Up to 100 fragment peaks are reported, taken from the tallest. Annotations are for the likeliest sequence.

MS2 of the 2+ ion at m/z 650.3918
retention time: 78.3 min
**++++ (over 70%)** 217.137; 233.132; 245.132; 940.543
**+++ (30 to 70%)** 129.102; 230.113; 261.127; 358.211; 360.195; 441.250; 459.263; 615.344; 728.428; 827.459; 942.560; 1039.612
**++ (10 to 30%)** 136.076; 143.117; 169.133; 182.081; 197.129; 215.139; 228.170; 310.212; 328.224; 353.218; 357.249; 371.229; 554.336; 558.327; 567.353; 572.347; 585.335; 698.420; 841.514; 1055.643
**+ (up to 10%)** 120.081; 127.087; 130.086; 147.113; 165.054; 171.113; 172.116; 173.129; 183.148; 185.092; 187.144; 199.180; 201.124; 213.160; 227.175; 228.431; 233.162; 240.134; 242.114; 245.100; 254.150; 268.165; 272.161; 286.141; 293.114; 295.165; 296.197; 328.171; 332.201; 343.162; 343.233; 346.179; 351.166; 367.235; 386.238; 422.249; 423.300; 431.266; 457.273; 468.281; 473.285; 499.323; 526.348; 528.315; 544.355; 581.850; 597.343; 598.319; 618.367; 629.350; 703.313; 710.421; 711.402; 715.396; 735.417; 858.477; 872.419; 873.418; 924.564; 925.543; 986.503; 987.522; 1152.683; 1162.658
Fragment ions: y2+ +PN at 230.113; y4+ +VK at 457.273; y5+ +T at 558.327; y6+ +G at 615.344; y7+ +I at 728.428; y8+ +I at 841.514; y10+ +IT at 1055.643; b2+ +ML at 245.132; b4+ +IT at 459.263; b5+ +I at 572.347; b9+ at 942.560; y6-NH3+ at 598.319; y7-H2O+ at 710.421; y7-NH3+ at 711.402; b4-H2O+ at 441.250; b5-H2O+ at 554.336; b9-H2O+ at 924.564; a2+ at 217.137; a4+ at 431.266; a5+ at 544.355; int(IG-CO) at 143.117; int(IG) at 171.113; int(TV-CO) at 173.129; int(IT-CO) at 187.144; int(IT-H2O) at 197.129; int(LI-CO) at 199.180; int(TV) at 201.124; int(IT) at 215.139; int(LI) at 227.175; int(VK) at 228.170; int(IGT-H2O) at 254.150; int(IGT) at 272.161; int(LIT-H2O) at 310.212; int(LIT) at 328.224; int(IGTV) at 371.229; int(GTVK) at 386.238
Proposed peptides:
- MLITIIGTVKPN: 0.99
PTMs: none
Monoisotopic mass: 1298.7632 Da
Explained intensity: 48%
Cleavages seen: 8 of 11
Observed mass: 1298.769 Da
Cleavage: one end was not made by the enzyme

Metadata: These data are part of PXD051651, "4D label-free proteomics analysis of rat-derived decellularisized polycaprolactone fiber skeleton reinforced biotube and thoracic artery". Sample from Rattus norvegicus. Sample details: material: decellularized polycaprolactone fiber reinforced biotube. Peptides were produced with trypsin as the protease. Precursors were fragmented using HCD; instrument: Orbitrap Fusion.